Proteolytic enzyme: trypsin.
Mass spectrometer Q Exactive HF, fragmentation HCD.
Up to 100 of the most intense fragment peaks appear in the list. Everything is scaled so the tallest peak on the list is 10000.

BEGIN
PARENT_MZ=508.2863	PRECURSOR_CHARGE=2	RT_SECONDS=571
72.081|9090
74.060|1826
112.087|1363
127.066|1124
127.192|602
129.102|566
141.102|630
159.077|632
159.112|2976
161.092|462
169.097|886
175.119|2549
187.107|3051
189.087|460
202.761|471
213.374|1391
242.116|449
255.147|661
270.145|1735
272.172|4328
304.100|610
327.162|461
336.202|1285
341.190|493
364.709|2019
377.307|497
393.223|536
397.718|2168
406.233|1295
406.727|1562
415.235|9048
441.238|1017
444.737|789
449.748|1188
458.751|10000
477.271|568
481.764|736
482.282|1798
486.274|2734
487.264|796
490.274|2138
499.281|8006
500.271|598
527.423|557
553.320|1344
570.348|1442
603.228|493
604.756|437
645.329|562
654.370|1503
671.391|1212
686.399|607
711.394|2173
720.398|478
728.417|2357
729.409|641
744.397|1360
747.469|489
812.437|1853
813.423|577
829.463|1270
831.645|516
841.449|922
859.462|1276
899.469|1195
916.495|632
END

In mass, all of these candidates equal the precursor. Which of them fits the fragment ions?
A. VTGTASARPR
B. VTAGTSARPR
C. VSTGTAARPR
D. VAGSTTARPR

Option C.

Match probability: 0.99
Peak annotations:
y1: 175.119
y2: 272.172
y5: 570.348
y6: 671.391
y6++: 336.202
y7: 728.417
y7++: 364.709
y8: 829.463
y8++: 415.235
y9: 916.495
y9++: 458.751
b2: 187.107
b8: 744.397
b9: 841.449
y2-NH3: 255.147
y4-NH3: 482.282
y5-NH3: 553.320
y6-NH3: 654.370
y7-NH3: 711.394
y8-NH3: 812.437
y8-H2O++: 406.233
y8-NH3++: 406.727
y9-NH3: 899.469
y9-H2O++: 449.748
b2-H2O: 169.097
b3-H2O: 270.145
b4-H2O: 327.162
a2: 159.112
parent-H2O++: 499.281
int. TG: 159.077
int. ST-CO: 161.092
int. ST: 189.087
imm V: 72.081
imm T: 74.060
imm R-NH3: 112.087